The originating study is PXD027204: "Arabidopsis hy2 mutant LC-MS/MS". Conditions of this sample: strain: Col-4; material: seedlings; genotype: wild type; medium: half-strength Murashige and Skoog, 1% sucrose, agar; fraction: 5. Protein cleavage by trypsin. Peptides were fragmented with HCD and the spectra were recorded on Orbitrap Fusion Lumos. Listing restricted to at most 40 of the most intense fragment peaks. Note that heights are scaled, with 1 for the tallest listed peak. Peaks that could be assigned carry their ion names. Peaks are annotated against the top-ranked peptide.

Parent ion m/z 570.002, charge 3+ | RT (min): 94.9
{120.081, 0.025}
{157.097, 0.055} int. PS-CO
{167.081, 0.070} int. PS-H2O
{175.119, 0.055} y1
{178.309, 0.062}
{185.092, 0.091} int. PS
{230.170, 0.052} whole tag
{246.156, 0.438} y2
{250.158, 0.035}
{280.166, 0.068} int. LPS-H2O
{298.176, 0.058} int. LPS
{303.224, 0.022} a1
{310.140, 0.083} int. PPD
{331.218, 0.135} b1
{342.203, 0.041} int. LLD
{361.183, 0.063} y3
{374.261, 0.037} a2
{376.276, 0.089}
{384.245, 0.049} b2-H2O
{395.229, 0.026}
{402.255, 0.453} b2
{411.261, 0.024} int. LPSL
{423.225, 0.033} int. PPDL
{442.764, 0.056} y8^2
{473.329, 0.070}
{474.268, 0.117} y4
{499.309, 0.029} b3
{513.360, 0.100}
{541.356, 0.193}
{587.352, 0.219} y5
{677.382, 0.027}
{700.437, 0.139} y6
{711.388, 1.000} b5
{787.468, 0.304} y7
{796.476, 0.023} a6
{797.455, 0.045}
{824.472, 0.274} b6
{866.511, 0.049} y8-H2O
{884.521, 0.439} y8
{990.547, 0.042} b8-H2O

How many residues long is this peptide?
A total of 14 residues.

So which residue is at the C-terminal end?
Arginine (R).

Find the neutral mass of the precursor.
1706.984 Da, i.e. (m/z − 1.00728) × 3.

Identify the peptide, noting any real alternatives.
- [+229.1629]-TAPPDLPSLLLDAR: 99%

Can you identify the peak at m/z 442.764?
The m/z 442.764 peak is y8^2, meaning the last 8 residues (PSLLLDAR), charge 2+.